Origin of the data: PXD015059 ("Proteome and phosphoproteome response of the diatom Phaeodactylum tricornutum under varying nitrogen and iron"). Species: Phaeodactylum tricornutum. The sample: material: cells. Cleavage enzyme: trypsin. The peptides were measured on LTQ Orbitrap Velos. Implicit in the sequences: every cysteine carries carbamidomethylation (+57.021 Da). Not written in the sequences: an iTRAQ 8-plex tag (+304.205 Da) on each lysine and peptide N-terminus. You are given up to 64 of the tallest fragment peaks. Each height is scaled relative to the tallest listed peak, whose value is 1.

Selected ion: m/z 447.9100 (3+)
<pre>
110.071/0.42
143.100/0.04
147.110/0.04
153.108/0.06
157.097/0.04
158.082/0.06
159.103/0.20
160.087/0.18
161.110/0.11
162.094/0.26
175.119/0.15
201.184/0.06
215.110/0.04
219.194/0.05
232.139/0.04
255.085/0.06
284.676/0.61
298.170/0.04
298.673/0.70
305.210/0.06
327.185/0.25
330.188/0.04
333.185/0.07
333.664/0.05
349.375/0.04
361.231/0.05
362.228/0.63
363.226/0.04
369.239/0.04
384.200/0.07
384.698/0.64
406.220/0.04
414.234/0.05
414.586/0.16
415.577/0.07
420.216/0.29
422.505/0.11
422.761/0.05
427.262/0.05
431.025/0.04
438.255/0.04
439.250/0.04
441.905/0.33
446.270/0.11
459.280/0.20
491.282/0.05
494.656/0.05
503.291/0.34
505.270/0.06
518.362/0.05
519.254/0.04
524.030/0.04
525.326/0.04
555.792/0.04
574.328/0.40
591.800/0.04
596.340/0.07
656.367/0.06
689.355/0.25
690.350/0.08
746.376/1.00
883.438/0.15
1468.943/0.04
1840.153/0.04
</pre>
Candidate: GPHGDAGLTGR (0.99)
PTMs: only the fixed ones; Formula: C49[13C]7H92N19[15N]O18; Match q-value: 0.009; From protein: S-adenosylmethionine synthase (PHATRDRAFT_bd913, B7S466); Species: Phaeodactylum tricornutum; Cleavage: one end was not made by the enzyme
Ion assignments: {"y1": 175.119, "y2": 232.139, "y3": 333.185, "y4": 446.270, "y5": 503.291, "y6": 574.328, "y7": 689.355, "y8": 746.376, "y9": 883.438, "b1": 362.228, "b2": 459.280, "b3": 596.340, "b3++": 298.673, "b4++": 327.185, "b5++": 384.698, "b6++": 420.216, "b8++": 505.270, "b9++": 555.792, "y2-NH3": 215.110, "prec-H2O+++": 441.905, "H immonium": 110.071, "cleaved tag": 305.210}